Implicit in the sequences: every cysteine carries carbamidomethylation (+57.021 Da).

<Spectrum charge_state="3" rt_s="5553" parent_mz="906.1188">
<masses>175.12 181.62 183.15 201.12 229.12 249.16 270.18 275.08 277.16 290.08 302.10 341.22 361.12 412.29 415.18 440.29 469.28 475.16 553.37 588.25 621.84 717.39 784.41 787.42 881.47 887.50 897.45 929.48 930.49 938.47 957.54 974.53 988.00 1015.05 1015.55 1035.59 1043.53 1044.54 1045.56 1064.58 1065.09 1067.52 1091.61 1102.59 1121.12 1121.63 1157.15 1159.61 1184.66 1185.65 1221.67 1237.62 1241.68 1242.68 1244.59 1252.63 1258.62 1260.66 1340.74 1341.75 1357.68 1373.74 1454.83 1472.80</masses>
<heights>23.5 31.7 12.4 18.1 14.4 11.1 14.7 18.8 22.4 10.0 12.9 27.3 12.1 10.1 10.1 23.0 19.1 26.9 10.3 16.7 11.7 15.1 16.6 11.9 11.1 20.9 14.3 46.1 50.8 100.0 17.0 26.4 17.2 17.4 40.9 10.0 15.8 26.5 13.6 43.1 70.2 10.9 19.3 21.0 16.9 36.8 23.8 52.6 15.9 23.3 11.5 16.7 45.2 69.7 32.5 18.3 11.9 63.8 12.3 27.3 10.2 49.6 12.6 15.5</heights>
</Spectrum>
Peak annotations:
201.12 a2
229.12 b2
938.47 b9
988.00 y20^2+
1044.54 y21^2+
1067.52 y9
1237.62 y11
Putative peptide: EVVDEGLVPGDGLGAAGLDSSFYAHLK
Probability correct: 60%
Precursor neutral mass: 2715.335 Da
Probable co-eluting peptide: GLVAVITGGASGLGLATAER [z=2] - y1 175.12, b3 270.18, b4 341.22, b5 440.29, b6 553.37, y7 717.39, y9 887.50, y10 974.53, y12 1102.59, y13 1159.61, y14 1260.66, y15 1373.74, y16 1472.80

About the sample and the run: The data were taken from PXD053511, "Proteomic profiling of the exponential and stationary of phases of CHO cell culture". The biological material was derived from Cricetulus griseus. Conditions of this sample: strain: CHO-K1GS (non-antibody producing); material: cell pellet; medium: CD FortiCHO with 4 mM L-glutamine; treatment: cycloheximide before harvest; dose: 100 µg/ml for 5 min; time: 96 h (exponential phase). The digesting enzyme was trypsin. Note that the data were acquired on Orbitrap Eclipse with HCD fragmentation.